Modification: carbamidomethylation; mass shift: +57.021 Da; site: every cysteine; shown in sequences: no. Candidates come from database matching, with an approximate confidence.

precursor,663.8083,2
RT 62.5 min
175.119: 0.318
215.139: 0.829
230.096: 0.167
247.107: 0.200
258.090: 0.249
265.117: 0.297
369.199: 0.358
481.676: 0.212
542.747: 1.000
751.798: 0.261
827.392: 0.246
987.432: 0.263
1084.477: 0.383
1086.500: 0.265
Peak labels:
* 175.12 = y1 +R
* 369.20 = y3 +GH
* 827.39 = y7
* 987.43 = y8 +C
* 1084.48 = y9 +P
* 542.75 = y9++
* 215.14 = a2
* 230.10 = PC-CO internal
* 258.09 = PC internal
Rank 1: ELPCETLDGHR (prob. 0.99)
Chemical formula: C54H87N17O20S
Theoretical neutral mass: 1325.6034 Da
Bond coverage: 5 of 10
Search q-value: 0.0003
Protein match: phosphoenolpyruvate--protein phosphotransferase (ptsP, G3XD36)
Measured neutral mass: 1325.602 Da

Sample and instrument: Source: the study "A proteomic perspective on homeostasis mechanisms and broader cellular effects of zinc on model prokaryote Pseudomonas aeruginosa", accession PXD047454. Sampled organism(s): Pseudomonas aeruginosa PAO1. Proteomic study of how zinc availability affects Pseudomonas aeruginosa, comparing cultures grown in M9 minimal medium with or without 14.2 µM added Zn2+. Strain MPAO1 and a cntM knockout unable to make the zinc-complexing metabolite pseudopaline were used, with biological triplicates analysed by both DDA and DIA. Recorded for this sample: material: cells; medium: M9 minimal medium; time: 16 h (mid-log phase). Proteins were cut into peptides with trypsin. Measurements were performed with Q Exactive as the instrument.